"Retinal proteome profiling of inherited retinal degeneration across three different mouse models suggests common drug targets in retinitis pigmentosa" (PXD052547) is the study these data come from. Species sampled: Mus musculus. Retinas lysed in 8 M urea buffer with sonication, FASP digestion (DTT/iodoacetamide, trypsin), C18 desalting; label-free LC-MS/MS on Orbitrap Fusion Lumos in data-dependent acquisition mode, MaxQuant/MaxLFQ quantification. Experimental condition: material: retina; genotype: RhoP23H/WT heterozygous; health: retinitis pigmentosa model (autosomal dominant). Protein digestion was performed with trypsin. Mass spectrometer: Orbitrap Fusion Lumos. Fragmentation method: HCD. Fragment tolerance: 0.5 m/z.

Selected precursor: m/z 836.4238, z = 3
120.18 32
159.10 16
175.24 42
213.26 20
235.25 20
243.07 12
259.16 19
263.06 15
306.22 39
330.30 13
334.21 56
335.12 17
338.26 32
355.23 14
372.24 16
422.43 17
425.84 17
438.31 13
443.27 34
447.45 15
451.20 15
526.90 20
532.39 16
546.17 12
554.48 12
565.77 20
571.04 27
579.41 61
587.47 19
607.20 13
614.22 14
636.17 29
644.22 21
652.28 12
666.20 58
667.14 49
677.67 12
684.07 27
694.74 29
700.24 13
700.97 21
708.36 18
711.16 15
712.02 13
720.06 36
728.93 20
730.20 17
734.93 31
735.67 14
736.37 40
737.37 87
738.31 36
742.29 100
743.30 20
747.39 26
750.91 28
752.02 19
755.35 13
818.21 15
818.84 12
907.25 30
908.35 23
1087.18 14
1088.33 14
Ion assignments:
737.37: y6
579.41: y4
666.20: y5
334.21: b2
175.24: y1
306.22: a2
738.31: y6 isotope
120.18: Imm-F
338.26: y2
907.25: y8
636.17: b10++
750.91: b12++
425.84: y7++
159.10: Imm-W
447.45: b3
451.20: y3
1087.18: y19++
700.24: b11++
554.48: y10++
Best candidate: FWLADC(+57.02)HQVLETVGLASQLYR picked at isotope +1 - fairly confident
Elemental formula: C114H172N30O32S | Protein match: Ankyrin-3 (Ank3, G5E8K5) | Residues: 1284-1304 | Measured neutral mass: 2506.250 Da (M+1 peak) | Stretches of unproven order: F1-W2, A4-L10